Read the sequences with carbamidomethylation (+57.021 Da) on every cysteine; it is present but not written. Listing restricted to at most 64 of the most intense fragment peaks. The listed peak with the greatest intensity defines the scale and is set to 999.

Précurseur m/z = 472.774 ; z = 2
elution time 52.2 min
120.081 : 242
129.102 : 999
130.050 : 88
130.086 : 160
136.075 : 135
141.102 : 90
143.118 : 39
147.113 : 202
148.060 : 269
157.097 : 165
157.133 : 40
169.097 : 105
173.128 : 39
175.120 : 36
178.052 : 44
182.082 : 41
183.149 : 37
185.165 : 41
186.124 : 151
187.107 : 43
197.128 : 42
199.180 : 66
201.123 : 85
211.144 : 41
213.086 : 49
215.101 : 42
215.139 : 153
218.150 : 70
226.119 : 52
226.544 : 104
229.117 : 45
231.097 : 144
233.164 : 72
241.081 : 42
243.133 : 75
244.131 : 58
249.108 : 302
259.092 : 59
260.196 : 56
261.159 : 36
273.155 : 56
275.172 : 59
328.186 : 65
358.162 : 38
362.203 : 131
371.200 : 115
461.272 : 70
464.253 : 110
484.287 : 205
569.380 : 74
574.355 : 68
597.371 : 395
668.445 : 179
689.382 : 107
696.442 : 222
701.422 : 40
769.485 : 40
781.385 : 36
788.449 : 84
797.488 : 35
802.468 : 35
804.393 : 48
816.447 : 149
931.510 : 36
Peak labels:
129.10 → y1-H2O
130.09 → y1-NH3
147.11 → y1
226.12 → b2-H2O
244.13 → b2
260.20 → y2
464.25 → precursor-NH3 2+
701.42 → y6
816.45 → y7
Ranking:
  KDELAQLK 0.50
Measured neutral mass: 943.533 Da

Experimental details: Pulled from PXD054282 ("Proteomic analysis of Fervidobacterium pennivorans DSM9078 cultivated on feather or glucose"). The material is from Fervidobacterium pennivorans DSM 9078. Recorded for this sample: strain: DSM 9078; genome: CP003260. Proteolytic enzyme: trypsin. The instrument used was Orbitrap Exploris 480.